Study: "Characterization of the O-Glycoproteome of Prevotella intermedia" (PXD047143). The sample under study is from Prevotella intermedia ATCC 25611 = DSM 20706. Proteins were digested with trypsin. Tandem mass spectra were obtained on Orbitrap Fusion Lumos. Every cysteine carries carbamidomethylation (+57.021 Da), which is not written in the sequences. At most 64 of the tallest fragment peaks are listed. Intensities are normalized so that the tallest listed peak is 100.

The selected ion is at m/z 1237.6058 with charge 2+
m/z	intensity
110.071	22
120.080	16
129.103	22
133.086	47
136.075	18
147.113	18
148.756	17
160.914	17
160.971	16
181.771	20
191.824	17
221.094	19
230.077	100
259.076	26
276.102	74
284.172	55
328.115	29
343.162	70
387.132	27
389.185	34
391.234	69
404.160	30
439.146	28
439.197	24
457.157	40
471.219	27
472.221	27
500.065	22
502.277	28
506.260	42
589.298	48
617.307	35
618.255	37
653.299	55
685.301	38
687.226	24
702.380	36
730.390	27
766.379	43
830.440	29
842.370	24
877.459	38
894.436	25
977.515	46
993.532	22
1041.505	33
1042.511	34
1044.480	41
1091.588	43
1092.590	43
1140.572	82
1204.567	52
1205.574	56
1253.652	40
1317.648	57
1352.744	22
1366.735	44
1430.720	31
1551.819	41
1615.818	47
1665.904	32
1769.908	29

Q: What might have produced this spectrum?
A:
1. DNIQM[Oxidation]QINALLYFQIM[Oxidation]DPFK	very high, 99%

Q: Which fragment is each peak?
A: 120.080 imm. F, 129.103 y1-H2O, 136.075 imm. Y, 147.113 y1, 230.077 b2, 343.162 b3, 389.185 internal-IQM[Oxidation], 391.234 y3, 404.160 internal-QM[Oxidation]Q, 439.197 internal-YFQ, 471.219 b4, 506.260 y4, 589.298 y5-CH4SO, 618.255 b5, 653.299 y5, 702.380 y6-CH4SO, 766.379 y6, 830.440 y7-CH4SO, 842.370 b7-NH3, 894.436 y7, 977.515 y8-CH4SO, 1041.505 y8, 1042.511 y8+i, 1044.480 b9, 1140.572 y9-CH4SO, 1204.567 y9, 1205.574 y9+i, 1253.652 y10-CH4SO, 1317.648 y10, 1366.735 y11-CH4SO, 1551.819 y13-CH4SO, 1615.818 y13

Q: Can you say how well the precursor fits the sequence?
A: Error in ppm: -2.1 (calculated m/z 1237.6084).

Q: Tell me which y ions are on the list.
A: y1, y3, y4, y5, y6, y7, y8, y9, y10 and y13.

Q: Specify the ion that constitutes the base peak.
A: What appears at m/z 230.077 is b2, namely the first 2 residues (DN), charge 1+.